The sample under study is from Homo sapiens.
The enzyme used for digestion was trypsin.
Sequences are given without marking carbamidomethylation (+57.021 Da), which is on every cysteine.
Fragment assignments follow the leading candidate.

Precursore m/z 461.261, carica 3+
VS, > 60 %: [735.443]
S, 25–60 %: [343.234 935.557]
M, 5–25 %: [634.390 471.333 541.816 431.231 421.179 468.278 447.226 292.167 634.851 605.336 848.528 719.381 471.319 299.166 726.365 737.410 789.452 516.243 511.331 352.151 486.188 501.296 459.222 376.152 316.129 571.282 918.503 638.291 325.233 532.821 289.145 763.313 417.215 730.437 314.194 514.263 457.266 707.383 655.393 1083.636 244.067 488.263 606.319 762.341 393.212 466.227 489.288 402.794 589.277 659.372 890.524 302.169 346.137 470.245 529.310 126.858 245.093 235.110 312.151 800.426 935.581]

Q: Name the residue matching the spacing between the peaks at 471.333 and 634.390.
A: The gap is 163.057, which matches tyrosine (Y), residue mass 163.063.

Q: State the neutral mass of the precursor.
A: Applying (m/z − 1.00728) × 3 yields 1380.761 Da.

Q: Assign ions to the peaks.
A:
735.443 y6
343.234 y3
935.557 y8
634.390 y5
471.333 y4
541.816 y9^2+
468.278 y8^2+
447.226 b4
292.167 internal-YK
634.851 y11^2+
848.528 y7
516.243 b5-H2O
393.212 internal-TYK
235.110 internal-FS

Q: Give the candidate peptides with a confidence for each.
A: LGEFSITYKPVK
Certainty: high

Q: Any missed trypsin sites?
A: Count: 0.